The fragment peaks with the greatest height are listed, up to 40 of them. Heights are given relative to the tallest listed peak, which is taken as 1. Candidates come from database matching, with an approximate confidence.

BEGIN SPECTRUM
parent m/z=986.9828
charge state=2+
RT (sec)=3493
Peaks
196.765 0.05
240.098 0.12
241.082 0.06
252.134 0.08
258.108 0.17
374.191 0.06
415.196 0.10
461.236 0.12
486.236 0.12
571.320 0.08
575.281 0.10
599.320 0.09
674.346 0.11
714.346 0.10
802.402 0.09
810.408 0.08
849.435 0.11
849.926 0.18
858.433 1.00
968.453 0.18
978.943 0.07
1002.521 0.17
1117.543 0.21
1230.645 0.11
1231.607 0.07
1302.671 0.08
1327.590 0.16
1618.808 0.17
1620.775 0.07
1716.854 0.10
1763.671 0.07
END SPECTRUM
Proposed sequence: EQPPGYAIDTVQVNGQEK
Assignment confidence: very strong, 99%
Alternatives: n/a
Formula: C85H133N23O31 | Monoisotopic mass: 1971.9538 Da | Precursor error: -1.4 ppm | Source protein: Mitochondrial Rho GTPase 2 (RHOT2, Q8IXI1) | Location: 448-465 | Observed mass: 1971.951 Da
Assigned peaks: 461.236 is y4, 575.281 is y5, 674.346 is y6, 802.402 is y7, 1002.521 is y9, 1117.543 is y10, 1230.645 is y11, 1618.808 is y15, 858.433 is y16^2+, 258.108 is b2, 849.435 is y16-H2O^2+, 849.926 is y16-NH3^2+, 240.098 is b2-H2O, 241.082 is b2-NH3, 252.134 is int PPG, 415.196 is int PPGY, 486.236 is int PPGYA, 599.320 is int PPGYAI

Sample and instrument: Biological source: Homo sapiens. Experimental condition: material: retinal pigment epithelium, organelle-enriched fraction; clinical group: early AMD (Minnesota Grading System stage 2). Protein cleavage by trypsin. Acquisition was done on Orbitrap Fusion Lumos.